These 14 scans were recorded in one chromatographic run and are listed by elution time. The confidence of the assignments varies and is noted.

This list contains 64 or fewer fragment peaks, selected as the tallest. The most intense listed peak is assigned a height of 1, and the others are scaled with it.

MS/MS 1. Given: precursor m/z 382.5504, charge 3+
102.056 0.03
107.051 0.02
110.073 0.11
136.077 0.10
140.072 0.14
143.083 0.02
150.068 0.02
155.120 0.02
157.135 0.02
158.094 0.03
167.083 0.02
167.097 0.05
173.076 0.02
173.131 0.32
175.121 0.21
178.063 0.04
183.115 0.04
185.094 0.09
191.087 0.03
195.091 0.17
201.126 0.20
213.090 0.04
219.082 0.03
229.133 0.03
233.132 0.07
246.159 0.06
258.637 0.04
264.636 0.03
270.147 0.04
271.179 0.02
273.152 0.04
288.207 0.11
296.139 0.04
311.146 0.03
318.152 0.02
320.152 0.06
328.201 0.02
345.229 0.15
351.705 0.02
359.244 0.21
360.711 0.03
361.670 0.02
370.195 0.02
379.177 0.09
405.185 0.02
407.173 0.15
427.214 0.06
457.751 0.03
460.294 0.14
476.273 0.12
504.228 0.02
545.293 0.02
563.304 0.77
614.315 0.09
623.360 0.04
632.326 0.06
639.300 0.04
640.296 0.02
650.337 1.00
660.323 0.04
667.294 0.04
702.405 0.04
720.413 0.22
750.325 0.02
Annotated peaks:
  175.121 y1 +R
  288.207 y2 +L
  359.244 y3 +A
  460.294 y4 +T
  158.094 y1-NH3
  271.179 y2-NH3
  102.056 imm E
Sequence: KDEAELTALR
Probability: 80%
Close rivals: something else 20%

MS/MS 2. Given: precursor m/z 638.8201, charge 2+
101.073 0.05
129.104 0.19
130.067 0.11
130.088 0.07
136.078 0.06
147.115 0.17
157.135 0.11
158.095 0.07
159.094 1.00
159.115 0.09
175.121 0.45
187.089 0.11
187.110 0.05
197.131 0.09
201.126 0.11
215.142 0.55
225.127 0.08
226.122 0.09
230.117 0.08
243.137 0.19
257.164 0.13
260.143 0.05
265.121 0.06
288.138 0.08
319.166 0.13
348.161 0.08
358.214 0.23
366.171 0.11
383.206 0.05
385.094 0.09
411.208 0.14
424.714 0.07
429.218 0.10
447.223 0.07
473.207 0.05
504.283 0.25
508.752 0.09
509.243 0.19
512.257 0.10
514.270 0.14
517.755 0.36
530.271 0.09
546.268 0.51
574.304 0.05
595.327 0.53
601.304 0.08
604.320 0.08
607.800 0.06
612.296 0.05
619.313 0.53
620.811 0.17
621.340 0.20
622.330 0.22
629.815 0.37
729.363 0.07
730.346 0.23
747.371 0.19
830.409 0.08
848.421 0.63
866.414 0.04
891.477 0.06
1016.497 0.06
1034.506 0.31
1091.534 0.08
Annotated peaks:
  147.115 y1 +K
  319.166 y3 +GD
  504.283 y5 +GK
  619.313 y6 +N[Deamidated]
  747.371 y7 +Q
  848.421 y8 +T
  424.714 y8++
  1034.506 y9 +W
  517.755 y9++
  574.304 y10++ +L
  243.137 b2 +EL
  429.218 b3 +W
  530.271 b4 +T
  129.104 y1-H2O
  130.088 y1-NH3
  601.304 y6-H2O
  729.363 y7-H2O
  730.346 y7-NH3
  830.409 y8-H2O
  1016.497 y9-H2O
  508.752 y9-H2O++
  509.243 y9-NH3++
  225.127 b2-H2O
  411.208 b3-H2O
  512.257 b4-H2O
  215.142 a2
  629.815 precursor-H2O++
  230.117 internal TQ
  260.143 internal WT-CO
  288.138 internal WT
  101.073 imm Q
  159.094 imm W
Sequence: ELWTQN[Deamidated]GKGDK
Probability: 99%
Modified residues: deamidation on N6

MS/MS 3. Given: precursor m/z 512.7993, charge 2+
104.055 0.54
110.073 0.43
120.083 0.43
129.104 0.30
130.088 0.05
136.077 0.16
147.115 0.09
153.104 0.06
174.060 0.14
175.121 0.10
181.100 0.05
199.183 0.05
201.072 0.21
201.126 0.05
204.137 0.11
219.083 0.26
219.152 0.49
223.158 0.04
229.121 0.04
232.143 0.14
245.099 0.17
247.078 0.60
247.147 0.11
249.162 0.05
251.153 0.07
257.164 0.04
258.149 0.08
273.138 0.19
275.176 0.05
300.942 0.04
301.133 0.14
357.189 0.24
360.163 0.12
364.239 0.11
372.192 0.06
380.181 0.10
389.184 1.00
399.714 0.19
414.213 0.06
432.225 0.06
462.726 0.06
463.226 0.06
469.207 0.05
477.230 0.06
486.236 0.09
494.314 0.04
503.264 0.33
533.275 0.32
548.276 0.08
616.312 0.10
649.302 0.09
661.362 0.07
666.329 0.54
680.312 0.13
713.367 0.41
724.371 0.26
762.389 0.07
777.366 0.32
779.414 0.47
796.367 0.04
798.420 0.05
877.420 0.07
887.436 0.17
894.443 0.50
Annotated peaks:
  147.115 y1 +K
  204.137 y2 +G
  548.276 y6
  661.362 y7 +I
  798.420 y8 +H
  399.714 y8++
  364.239 b3 +IIH
  129.104 y1-H2O
  130.088 y1-NH3
  199.183 a2
  110.073 imm H
Sequence: IIHIAGTN[Deamidated]GK
Probability: 40%
Close rivals: LLHQISDAK 25%; something else 35%
More than one peptide fits the precursor and some of the fragments.

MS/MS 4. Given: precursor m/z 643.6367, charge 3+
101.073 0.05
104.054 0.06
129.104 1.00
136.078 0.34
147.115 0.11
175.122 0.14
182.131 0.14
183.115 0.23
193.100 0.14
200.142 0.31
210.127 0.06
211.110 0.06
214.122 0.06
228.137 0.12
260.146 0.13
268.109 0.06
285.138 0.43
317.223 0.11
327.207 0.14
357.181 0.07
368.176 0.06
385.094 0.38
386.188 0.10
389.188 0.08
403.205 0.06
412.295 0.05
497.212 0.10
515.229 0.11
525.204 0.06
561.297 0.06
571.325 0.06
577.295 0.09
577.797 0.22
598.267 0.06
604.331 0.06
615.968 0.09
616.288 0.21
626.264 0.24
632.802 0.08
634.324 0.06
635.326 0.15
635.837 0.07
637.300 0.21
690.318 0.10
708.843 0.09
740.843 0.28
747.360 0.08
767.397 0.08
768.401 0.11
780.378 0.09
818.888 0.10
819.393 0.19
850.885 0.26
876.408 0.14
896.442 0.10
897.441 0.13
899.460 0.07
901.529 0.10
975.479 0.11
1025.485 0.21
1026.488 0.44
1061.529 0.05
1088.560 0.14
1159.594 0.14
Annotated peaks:
  175.122 y1 +R
  635.326 y5
  632.802 y10++
  690.318 y11++ +D
  740.843 y12++ +T
  850.885 y14++ +GY
  228.137 b2 +QV
  571.325 y5-CH4SO
  708.843 y12-CH4SO++
  818.888 y14-CH4SO++
  210.127 b2-H2O
  211.110 b2-NH3
  101.073 a1
  200.142 a2
  637.300 precursor-H2O+++
  104.054 imm M
  136.078 imm Y
  819.393 y14-CH4SO++ M+1
Sequence: QVGYTDDEQEKAEM[Oxidation]IR selected as M+1
Probability: 90%
Modified residues: oxidation on M14

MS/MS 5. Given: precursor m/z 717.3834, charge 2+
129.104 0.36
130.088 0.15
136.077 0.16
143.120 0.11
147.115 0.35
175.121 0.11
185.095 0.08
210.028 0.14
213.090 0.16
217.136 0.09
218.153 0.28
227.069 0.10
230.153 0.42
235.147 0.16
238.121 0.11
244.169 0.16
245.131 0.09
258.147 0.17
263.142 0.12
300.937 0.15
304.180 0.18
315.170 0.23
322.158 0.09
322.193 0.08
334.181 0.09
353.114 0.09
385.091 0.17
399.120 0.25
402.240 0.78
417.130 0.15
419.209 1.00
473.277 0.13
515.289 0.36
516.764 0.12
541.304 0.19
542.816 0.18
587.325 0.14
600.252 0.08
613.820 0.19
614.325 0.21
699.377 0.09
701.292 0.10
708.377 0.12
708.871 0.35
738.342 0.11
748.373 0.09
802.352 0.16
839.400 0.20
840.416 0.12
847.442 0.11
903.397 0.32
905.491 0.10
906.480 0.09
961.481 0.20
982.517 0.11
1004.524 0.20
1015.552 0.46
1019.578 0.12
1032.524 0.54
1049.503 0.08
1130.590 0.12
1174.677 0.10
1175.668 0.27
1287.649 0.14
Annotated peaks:
  147.115 y1 +K
  218.153 y2 +A
  402.240 y4 +PS
  473.277 y5 +A
  587.325 y6 +N
  1015.552 y10
  1130.590 y11 +N[Deamidated]
  304.180 b2 +RF
  419.209 b3 +N[Deamidated]
  748.373 b6 +EVT
  847.442 b7 +V
  961.481 b8 +N
  1032.524 b9 +A
  516.764 b9++
  1287.649 b12 +PSA
  129.104 y1-H2O
  130.088 y1-NH3
  1004.524 a9
  708.377 precursor-H2O++
  708.871 precursor-NH3++
  185.095 internal PS
  315.170 internal TVN
Sequence: RFN[Deamidated]EVTVNAPSAK
Probability: 99%
Modified residues: deamidation on N3

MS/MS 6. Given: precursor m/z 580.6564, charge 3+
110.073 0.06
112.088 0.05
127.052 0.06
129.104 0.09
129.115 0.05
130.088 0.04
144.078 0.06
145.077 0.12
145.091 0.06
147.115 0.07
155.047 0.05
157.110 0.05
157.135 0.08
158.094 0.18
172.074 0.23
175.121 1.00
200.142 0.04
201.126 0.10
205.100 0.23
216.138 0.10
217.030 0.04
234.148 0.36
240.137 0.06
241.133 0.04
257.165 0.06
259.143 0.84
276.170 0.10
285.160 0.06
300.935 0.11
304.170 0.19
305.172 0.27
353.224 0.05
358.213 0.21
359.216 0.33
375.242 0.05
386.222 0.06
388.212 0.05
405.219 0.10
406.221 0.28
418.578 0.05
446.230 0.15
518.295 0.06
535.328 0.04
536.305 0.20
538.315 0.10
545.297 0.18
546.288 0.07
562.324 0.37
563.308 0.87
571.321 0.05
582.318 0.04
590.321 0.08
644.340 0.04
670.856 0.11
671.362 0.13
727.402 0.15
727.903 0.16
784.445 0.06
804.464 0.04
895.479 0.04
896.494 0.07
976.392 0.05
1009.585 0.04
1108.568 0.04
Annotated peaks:
  147.115 y1 +K
  234.148 y2 +S
  446.230 y4 +PD
  670.856 y11++
  727.402 y12++ +I
  172.074 b2 +GN
  285.160 b3 +I
  590.321 b10++
  129.104 y1-H2O
  130.088 y1-NH3
  216.138 y2-H2O
  155.047 b2-NH3
  144.078 a2
  257.165 a3
  110.073 imm H
  112.088 imm R-NH3
  129.115 imm R
  671.362 y11++ M+1
  727.903 y12++ M+1
Sequence: GNIIYRPVHELPDSK selected as M+2
Probability: 99%
Modified residues: none

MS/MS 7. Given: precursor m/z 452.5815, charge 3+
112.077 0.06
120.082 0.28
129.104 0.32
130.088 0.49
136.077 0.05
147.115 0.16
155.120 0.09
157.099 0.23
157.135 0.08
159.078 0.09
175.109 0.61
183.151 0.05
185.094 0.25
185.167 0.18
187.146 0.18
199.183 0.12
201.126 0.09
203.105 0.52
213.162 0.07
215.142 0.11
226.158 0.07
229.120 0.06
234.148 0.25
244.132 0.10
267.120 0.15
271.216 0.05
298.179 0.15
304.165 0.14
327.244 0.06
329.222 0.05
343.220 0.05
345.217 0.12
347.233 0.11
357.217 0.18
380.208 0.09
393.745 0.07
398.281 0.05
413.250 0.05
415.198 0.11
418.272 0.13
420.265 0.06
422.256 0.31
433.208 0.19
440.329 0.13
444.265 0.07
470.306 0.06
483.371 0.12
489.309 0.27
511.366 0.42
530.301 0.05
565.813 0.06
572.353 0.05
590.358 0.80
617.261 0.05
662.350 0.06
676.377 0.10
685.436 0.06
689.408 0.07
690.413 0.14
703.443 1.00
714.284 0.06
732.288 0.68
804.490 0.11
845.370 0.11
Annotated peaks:
  304.165 y2 +ER
  433.208 y3 +E
  617.261 y5 +S[Dehydrated]D
  732.288 y6 +D
  845.370 y7 +I
  327.244 b3 +KVV
  440.329 b4 +L
  511.366 b5 +A
  415.198 y3-H2O
  714.284 y6-H2O
  155.120 b3-H2O++
  483.371 a5
Sequence: KVVLAIDS[Dehydrated]DEER
Probability: 40%
Close rivals: KVVLAIDSD[Dehydrated]EER 35%; KVVLAID[Dehydrated]SDEER 10%
Too few site-determining ions to place the modification firmly.

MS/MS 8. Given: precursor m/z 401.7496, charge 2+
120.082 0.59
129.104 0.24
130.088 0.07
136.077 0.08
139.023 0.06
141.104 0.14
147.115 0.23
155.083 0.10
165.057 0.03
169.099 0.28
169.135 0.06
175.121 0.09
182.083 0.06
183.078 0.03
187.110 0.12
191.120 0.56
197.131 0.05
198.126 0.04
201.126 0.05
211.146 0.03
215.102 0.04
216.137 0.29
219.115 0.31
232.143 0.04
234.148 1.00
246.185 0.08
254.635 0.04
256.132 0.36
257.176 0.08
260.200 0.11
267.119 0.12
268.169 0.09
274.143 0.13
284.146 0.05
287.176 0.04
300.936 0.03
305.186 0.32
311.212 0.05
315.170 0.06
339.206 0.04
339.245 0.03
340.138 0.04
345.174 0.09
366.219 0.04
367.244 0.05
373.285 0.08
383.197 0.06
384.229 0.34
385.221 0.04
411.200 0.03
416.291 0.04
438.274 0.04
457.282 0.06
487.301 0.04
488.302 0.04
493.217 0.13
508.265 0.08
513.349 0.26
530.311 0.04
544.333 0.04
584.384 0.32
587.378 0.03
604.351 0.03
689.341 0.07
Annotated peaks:
  147.115 y1 +K
  246.185 y2 +V
  416.291 y4 +GI
  513.349 y5 +P
  257.176 y5++
  584.384 y6 +A
  219.115 b2 +AF
  129.104 y1-H2O
  130.088 y1-NH3
  191.120 a2
  268.169 internal PGI
  339.206 internal APGI
  120.082 imm F
Sequence: AFAPGIVK
Probability: 99%
Modified residues: none

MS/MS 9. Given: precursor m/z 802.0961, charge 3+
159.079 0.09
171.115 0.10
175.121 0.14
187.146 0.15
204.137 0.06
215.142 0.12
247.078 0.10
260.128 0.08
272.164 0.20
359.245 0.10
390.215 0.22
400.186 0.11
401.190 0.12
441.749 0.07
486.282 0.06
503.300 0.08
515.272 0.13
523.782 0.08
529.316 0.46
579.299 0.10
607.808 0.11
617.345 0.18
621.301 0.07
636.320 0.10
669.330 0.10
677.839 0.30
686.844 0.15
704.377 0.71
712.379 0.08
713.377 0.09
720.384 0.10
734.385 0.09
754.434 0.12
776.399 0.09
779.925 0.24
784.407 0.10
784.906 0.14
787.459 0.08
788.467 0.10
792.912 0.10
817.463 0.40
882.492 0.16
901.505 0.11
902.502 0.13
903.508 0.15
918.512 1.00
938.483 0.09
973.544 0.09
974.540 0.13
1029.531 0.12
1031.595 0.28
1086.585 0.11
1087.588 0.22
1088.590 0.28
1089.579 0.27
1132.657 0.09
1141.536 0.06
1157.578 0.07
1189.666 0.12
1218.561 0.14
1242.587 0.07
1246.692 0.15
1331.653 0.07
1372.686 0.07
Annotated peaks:
  175.121 y1 +R
  390.215 y4 +GSA
  503.300 y5 +L
  617.345 y6 +N
  704.377 y7 +S
  817.463 y8 +I
  918.512 y9 +T
  1031.595 y10 +I
  1132.657 y11 +T
  1189.666 y12 +G
  1246.692 y13 +G
  159.079 b2 +TG
  260.128 b3 +T
  529.316 b5 +IR
  754.434 b7 +PQ
  882.492 b8 +Q
  441.749 b8++
  1029.531 b9 +M[Oxidation]
  515.272 b9++
  1157.578 b10 +Q
  579.299 b10++
  607.808 b11++ +G
  636.320 b12++ +G
  1372.686 b13 +T
  686.844 b13++
  677.839 b13-H2O++
  734.385 b14-H2O++
  784.906 b15-H2O++
  171.115 internal LG
  187.146 internal TI-CO
  215.142 internal TI
  272.164 internal GTI
Sequence: TGTIRPQQM[Oxidation]QGGTITISNLGSAR selected as M+1
Probability: 99%
Modified residues: oxidation on M9

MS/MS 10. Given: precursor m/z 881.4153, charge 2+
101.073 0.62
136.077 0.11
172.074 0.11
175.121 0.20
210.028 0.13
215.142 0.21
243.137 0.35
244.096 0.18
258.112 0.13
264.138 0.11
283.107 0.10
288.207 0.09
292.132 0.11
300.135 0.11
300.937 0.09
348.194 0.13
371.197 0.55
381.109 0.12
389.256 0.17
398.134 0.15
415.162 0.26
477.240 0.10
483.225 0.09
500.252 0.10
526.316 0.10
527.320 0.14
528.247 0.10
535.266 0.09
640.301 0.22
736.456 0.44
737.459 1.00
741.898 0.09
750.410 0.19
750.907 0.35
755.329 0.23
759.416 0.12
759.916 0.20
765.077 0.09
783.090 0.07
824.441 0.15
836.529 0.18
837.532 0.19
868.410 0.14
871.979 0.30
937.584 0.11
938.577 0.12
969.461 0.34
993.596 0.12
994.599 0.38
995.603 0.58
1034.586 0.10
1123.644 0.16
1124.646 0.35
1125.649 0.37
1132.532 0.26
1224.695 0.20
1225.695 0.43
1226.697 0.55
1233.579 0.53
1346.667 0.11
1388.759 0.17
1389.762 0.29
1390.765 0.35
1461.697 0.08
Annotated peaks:
  348.194 y3 +NSK
  477.240 y4 +E
  640.301 y5 +Y
  755.329 y6 +D
  868.410 y7 +I
  969.461 y8 +T
  1132.532 y9 +Y
  1233.579 y10 +T
  1346.667 y11 +I
  1461.697 y12 +D
  172.074 b2 +GN
  300.135 b3 +Q
  415.162 b4 +D
  528.247 b5 +I
  283.107 b3-NH3
  398.134 b4-NH3
  500.252 a5
  101.073 imm Q
  136.077 imm Y
Sequence: GNQDITYTIDYENSK selected as M+1
Probability: 99%
Modified residues: none

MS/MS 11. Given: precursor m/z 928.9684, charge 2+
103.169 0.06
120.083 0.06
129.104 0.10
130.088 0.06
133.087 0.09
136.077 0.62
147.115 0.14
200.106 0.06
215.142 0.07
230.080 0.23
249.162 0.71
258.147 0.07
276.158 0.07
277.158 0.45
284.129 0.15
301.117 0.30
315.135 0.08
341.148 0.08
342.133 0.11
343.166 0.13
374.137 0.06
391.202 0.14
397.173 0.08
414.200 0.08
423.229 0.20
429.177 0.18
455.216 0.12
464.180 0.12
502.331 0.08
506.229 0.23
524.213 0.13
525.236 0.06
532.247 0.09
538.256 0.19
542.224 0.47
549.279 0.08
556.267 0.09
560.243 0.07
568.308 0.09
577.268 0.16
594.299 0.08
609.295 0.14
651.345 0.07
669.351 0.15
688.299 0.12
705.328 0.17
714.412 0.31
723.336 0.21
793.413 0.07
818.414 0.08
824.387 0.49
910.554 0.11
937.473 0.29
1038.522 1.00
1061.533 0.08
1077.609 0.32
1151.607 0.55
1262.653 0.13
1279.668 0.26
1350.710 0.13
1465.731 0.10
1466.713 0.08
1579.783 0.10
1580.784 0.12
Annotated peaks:
  147.115 y1 +K
  276.158 y2 +E
  423.229 y3 +F
  538.256 y4 +D
  609.295 y5 +A
  723.336 y6 +N
  824.387 y7 +T
  937.473 y8 +I
  1038.522 y9 +T
  1151.607 y10 +I
  1279.668 y11 +Q
  1350.710 y12 +A
  1465.731 y13 +D
  1579.783 y14 +N
  277.158 b2 +YL
  391.202 b3 +N
  506.229 b4 +D
  577.268 b5 +A
  705.328 b6 +Q
  818.414 b7 +I
  1580.784 b14
  129.104 y1-H2O
  130.088 y1-NH3
  258.147 y2-H2O
  560.243 b5-NH3
  688.299 b6-NH3
  249.162 a2
  200.106 internal AQ
  215.142 internal IT
  230.080 internal ND
  301.117 internal NDA
  315.135 internal DAQ
  343.166 internal LND
  414.200 internal LNDA
  429.177 internal NDAQ
  120.083 imm F
  136.077 imm Y
Sequence: YLNDAQITITNADFEK selected as M+1
Probability: 99%
Modified residues: none

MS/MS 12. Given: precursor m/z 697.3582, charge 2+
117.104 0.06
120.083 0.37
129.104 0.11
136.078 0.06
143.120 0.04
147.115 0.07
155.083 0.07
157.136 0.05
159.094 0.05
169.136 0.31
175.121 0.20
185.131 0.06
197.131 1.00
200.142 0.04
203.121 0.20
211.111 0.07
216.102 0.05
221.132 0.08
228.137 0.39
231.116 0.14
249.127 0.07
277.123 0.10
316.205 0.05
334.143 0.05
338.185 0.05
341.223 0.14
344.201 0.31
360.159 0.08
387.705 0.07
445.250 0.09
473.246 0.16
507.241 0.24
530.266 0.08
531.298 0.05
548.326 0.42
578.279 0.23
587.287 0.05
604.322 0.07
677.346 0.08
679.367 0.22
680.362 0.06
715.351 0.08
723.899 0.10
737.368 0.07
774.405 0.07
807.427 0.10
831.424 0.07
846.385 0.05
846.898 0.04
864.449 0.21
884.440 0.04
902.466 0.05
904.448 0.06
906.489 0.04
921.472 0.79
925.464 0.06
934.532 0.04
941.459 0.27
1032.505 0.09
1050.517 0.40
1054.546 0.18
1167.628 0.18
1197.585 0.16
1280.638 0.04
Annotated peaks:
  175.121 y1 +R
  338.185 y2 +Y
  548.326 y4 +PL
  679.367 y5 +M
  807.427 y6 +Q
  864.449 y7 +G
  921.472 y8 +G
  1050.517 y9 +E
  1197.585 y10 +F
  197.131 b2 +[Delta:H(2)C(2)]-LG
  344.201 b3 +F
  473.246 b4 +E
  530.266 b5 +G
  587.287 b6 +G
  715.351 b7 +Q
  846.385 b8 +M
  531.298 y4-NH3
  904.448 y8-NH3
  1032.505 y9-H2O
  169.136 a2
  316.205 a3
  445.250 a4
  249.127 internal FE-CO
  277.123 internal FE
  334.143 internal GFE
  120.083 imm F
  136.078 imm Y
Sequence: [Delta:H(2)C(2)]-LGFEGGQMPLYR
Probability: 90%
Modified residues: an acetaldehyde adduct on the N-terminus

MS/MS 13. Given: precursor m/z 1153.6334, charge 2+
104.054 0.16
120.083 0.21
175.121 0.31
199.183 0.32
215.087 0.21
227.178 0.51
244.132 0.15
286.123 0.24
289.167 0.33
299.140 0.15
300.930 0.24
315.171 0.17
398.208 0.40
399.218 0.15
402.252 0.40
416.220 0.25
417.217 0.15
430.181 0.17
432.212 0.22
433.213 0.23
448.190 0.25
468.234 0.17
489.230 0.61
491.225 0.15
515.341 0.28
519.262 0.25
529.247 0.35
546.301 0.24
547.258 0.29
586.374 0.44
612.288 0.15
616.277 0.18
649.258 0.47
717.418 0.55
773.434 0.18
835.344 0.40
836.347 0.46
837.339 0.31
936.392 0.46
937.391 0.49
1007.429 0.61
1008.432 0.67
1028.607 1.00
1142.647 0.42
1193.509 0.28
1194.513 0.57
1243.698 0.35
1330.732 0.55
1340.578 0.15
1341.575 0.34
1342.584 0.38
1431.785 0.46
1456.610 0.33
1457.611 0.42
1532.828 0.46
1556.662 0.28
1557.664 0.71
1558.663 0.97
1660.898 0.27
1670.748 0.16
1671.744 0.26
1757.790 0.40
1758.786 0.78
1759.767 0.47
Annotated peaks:
  175.121 y1 +R
  289.167 y2 +N
  402.252 y3 +L
  515.341 y4 +L
  586.374 y5 +A
  717.418 y6 +M
  1028.607 y9 +PTL
  1142.647 y10 +N
  1243.698 y11 +T
  1330.732 y12 +S
  1431.785 y13 +T
  1532.828 y14 +T
  1660.898 y15 +Q
  227.178 b2 +LL
  773.434 b7
  199.183 a2
  448.190 internal DGFQ
  104.054 imm M
  120.083 imm F
Sequence: LLVDGFQTTSTNPTLMALLNR selected as M+1
Probability: 99%
Modified residues: none

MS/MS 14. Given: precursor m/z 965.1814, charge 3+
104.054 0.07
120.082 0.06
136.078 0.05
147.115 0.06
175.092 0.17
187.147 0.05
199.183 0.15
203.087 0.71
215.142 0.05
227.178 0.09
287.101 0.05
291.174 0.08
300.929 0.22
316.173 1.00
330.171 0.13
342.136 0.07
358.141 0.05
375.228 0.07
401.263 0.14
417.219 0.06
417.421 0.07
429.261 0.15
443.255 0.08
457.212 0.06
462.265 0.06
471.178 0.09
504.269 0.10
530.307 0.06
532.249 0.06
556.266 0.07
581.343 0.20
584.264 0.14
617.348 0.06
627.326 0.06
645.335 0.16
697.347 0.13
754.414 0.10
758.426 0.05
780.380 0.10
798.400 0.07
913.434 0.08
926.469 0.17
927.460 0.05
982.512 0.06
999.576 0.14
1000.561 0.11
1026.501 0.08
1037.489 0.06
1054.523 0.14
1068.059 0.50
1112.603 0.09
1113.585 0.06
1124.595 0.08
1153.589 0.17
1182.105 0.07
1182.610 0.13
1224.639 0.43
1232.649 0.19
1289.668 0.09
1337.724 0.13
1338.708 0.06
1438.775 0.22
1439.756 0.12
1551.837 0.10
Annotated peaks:
  147.115 y1 +K
  375.228 y3 +LD
  504.269 y4 +E
  617.348 y5 +I
  754.414 y6 +H
  926.469 y8 +GD
  1054.523 y9 +Q
  1153.589 y10 +V
  1224.639 y11 +A
  1337.724 y12 +I
  1438.775 y13 +T
  1551.837 y14 +L
  1068.059 y19++
  1124.595 y20++ +L
  1182.105 y21++ +D
  1232.649 y22++ +T
  203.087 b2 +MA
  316.173 b3 +L
  429.261 b4 +I
  530.307 b5 +T
  645.335 b6 +D
  758.426 b7 +L
  1037.489 y9-NH3
  627.326 b6-H2O
  175.092 a2
  401.263 a4
  187.147 internal IT-CO
  199.183 internal LI-CO
  215.142 internal IT
  227.178 internal LI
  330.171 internal ITD
  342.136 internal PED
  443.255 internal LITD
  471.178 internal PEDE
  584.264 internal PEDEI
  697.347 internal PEDEIL
  104.054 imm M
  1182.610 y21++ M+1
Sequence: MALITDLPEDEILTIAVQGDHIELDK selected as M+1
Probability: 99%
Modified residues: none

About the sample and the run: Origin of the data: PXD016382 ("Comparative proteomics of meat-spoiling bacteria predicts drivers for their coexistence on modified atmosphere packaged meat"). Enzyme: trypsin. The measurements used Q Exactive HF-X as the mass spectrometer and HCD for fragmentation.